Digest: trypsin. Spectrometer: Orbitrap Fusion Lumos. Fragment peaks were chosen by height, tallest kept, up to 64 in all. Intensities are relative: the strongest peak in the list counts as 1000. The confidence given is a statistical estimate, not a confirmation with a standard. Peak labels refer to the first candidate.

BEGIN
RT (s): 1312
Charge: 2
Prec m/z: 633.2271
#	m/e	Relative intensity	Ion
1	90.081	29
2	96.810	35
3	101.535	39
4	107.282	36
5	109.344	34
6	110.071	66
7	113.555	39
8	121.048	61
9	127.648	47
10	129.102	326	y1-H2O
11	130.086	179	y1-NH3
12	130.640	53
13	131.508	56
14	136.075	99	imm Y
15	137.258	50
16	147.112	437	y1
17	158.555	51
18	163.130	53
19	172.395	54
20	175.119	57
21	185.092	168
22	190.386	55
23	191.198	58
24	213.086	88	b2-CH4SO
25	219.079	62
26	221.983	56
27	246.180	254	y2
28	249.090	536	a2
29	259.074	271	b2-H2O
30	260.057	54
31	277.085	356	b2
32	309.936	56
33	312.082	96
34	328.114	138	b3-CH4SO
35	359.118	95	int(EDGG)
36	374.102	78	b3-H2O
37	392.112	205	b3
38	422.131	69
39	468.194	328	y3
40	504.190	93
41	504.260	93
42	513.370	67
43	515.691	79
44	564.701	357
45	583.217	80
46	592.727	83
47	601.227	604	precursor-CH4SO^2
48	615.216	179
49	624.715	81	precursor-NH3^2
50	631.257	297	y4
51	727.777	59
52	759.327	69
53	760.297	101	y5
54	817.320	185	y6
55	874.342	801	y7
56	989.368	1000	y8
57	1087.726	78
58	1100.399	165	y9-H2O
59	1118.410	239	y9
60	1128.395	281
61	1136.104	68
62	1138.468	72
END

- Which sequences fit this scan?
  M[Oxidation]EDGGEYC[Cysteinyl]VK
Match confidence: 90%

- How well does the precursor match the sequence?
  Compared with the calculated m/z (633.2278), the error amounts to -1.1 ppm.

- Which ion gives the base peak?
  Ion y8 is the peak at m/z 989.368: the last 8 residues (DGGEYCVK), charge 1+.

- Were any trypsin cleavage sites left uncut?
  No site was missed.